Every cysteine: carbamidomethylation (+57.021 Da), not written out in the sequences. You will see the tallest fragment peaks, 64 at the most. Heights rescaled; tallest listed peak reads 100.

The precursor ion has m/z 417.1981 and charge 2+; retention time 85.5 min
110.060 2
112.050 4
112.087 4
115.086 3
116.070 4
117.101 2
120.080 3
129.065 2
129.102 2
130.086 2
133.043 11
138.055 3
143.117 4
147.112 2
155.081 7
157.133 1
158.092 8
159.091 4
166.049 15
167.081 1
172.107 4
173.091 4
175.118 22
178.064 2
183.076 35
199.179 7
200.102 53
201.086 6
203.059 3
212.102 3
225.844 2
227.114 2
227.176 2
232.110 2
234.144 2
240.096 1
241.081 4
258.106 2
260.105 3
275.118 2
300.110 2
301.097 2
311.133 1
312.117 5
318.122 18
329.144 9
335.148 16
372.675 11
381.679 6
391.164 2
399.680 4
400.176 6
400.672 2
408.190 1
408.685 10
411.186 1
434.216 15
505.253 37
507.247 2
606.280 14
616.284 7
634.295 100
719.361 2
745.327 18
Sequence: AQEAVCR (0.99)
Calculated mass: 832.3861 Da; Mass error: -5.4 ppm; Share of listed intensity explained: 76%; Bond coverage: 6 of 6; Source protein: SWI/SNF-related matrix-associated actin-dependent regulator of chromatin subfamily D member 1 (SMARCD1, Q96GM5); Location: 487-493; Species: Homo sapiens; Measured neutral mass: 832.382 Da
Ions assigned:
112.087 immonium R-17
133.043 immonium C(cam)
158.092 y1-17
172.107 a2
173.091 internal-EA-28
175.118 y1
183.076 b2-17
200.102 b2
201.086 internal-EA
232.110 internal-VC-28
240.096 internal-QE-18
258.106 internal-QE
260.105 internal-VC
311.133 b3-18
312.117 b3-17
318.122 y2-17
329.144 b3
335.148 y2
372.675 y6-18^2
381.679 y6^2
408.190 parent-18^2
408.685 parent-17^2
434.216 y3
505.253 y4
616.284 y5-18
634.295 y5
745.327 y6-17

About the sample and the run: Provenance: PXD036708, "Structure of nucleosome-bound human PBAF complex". The origin of the sample is Homo sapiens. Experimental condition: strain: Expi293F; material: purified recombinant PBAF complex bound to acetylated nucleosome; treatment: DSS cross-linking with ADP-BeF3. Proteins were proteolysed with trypsin. Fragment spectra were generated by HCD and measured on Q Exactive.